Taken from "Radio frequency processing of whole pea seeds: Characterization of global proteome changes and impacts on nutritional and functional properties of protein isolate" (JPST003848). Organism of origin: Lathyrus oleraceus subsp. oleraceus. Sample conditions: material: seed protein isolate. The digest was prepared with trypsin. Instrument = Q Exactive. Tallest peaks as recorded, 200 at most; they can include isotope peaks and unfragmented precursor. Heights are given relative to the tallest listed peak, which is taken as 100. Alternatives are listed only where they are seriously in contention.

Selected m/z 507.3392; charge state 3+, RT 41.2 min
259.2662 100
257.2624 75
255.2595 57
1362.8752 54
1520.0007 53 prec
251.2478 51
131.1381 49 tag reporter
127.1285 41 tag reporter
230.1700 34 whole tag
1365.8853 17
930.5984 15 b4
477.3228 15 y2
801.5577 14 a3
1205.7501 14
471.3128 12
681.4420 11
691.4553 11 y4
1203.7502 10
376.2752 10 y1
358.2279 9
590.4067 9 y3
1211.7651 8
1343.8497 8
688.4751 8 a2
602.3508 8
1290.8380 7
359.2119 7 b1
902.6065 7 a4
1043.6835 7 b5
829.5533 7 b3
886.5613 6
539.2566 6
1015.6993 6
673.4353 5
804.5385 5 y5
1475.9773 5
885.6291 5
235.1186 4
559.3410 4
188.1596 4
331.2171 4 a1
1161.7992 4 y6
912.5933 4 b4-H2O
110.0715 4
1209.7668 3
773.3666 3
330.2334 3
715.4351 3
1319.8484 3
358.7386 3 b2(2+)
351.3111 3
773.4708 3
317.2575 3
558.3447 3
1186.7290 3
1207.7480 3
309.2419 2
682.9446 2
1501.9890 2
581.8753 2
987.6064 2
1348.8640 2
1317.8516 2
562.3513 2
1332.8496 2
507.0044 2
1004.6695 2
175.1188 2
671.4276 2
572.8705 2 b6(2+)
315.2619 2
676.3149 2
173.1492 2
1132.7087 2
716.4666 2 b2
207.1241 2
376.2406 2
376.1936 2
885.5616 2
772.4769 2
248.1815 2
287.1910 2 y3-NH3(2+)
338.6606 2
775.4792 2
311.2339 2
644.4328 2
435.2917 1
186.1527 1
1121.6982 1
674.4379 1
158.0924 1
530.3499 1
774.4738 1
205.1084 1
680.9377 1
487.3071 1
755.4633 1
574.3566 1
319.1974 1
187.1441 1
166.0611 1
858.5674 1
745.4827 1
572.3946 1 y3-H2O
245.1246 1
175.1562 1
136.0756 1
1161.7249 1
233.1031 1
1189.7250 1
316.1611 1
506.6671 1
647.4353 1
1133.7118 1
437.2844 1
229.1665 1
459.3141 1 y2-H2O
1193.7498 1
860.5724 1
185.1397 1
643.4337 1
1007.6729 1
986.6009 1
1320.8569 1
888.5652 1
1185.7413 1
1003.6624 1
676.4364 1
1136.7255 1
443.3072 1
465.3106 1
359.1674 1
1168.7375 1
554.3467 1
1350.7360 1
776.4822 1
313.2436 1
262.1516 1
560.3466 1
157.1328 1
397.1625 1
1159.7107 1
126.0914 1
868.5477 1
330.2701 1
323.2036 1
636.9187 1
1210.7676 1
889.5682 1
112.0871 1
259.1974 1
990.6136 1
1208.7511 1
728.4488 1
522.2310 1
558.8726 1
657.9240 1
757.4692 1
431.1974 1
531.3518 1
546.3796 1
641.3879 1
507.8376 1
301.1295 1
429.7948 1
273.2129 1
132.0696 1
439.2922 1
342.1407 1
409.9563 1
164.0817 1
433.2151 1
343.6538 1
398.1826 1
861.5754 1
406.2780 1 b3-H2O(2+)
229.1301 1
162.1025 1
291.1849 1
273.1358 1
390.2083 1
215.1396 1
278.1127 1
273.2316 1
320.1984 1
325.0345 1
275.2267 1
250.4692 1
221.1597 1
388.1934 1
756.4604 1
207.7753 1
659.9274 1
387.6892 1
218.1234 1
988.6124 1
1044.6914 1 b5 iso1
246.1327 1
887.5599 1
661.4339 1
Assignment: (+229.16)-EK(+229.16)LTLTK(+229.16)
Match probability: 98%
Next best: none in contention
Mods: a TMT 6/10/11-plex tag on the N-terminus, a TMT 6/10/11-plex tag on K2 and a TMT 6/10/11-plex tag on K7
Formula: C61[13C]12H129N12[15N]3O18
Precursor mass error: +0.3 ppm
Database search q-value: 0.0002
Observed mass: 1518.996 Da